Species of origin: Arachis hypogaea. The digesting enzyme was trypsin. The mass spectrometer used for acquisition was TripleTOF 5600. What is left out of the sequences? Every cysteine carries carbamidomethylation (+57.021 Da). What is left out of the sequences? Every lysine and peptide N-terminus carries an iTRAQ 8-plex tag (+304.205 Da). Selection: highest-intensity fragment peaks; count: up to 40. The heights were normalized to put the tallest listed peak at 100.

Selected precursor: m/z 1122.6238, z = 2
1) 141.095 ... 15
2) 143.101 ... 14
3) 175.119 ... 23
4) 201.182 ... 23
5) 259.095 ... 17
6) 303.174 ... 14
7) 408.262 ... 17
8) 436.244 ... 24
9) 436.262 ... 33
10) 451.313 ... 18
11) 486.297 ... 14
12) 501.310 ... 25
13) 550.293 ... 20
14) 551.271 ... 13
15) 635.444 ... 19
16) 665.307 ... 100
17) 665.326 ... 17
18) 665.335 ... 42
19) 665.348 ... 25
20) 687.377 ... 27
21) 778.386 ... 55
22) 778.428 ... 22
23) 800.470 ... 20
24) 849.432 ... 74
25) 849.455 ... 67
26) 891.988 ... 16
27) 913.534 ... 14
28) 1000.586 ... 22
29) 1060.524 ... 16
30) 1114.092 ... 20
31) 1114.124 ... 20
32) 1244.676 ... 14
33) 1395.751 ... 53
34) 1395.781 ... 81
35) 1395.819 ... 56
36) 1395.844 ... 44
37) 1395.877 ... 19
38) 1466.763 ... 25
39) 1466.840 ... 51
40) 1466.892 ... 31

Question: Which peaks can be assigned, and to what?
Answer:
175.119 → y1 +R
303.174 → y3 +GA
501.310 → y5 +VV
687.377 → y7 +GE
800.470 → y8 +I
913.534 → y9 +L
1000.586 → y10 +S
1395.781 → y14
1466.840 → y15 +A
436.262 → b1 +M
550.293 → b2 +N
665.326 → b3 +D
849.455 → b5 +IA
1060.524 → b7 +PN
1244.676 → b9 +LA
408.262 → a1
1114.092 → prec-NH3^2+

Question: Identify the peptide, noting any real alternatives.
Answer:
  MNDIAPNLASLIGEVVGAR: 0.99

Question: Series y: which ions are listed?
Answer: y1, y3, y5, y7, y8, y9, y10, y14 and y15.

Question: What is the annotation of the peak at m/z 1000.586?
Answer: The peak at m/z 1000.586 is assigned to y10, which represents the last 10 residues (SLIGEVVGAR), charge 1+.

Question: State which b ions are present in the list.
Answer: b1, b2, b3, b5, b7 and b9.